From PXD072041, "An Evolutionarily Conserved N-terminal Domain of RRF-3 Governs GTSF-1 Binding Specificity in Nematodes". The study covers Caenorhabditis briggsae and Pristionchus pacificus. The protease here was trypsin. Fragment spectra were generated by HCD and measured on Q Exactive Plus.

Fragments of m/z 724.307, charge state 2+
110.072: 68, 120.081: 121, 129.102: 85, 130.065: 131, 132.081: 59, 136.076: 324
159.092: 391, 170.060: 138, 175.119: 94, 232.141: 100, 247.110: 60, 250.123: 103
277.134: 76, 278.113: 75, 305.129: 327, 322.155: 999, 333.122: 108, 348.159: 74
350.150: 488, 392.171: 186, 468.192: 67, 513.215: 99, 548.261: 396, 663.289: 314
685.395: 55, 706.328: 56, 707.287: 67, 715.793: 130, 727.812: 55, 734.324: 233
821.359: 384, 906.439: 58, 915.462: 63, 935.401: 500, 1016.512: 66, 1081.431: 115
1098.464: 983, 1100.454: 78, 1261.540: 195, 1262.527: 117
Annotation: y1 +R = 175.119; y2 +G = 232.141; y3 +C(cam) = 392.171; y5 +GV = 548.261; y6 +D = 663.289; y7 +A = 734.324; y8 +S = 821.359; y9 +N = 935.401; y10 +Y = 1098.464; y11 +Y = 1261.540; b2 +WY = 350.150; b3 +Y = 513.215; y10-NH3 = 1081.431; a2 = 322.155; parent-NH3++ = 715.793; internal YN = 278.113; Imm-Y = 136.076; Imm-W = 159.092
First choice: WYYNSADGVC(cam)GR (confidence 99%)
Monoisotopic mass: 1446.5986 Da
Matched intensity: 75%
Backbone bonds with an ion: 10 of 11
Protein: Mig-6 (WBGene00097611, A0A2A6CGP6)
Protein positions: 1445-1456
Organism: Pristionchus pacificus
Order not fixed by the main ion series: G8-V9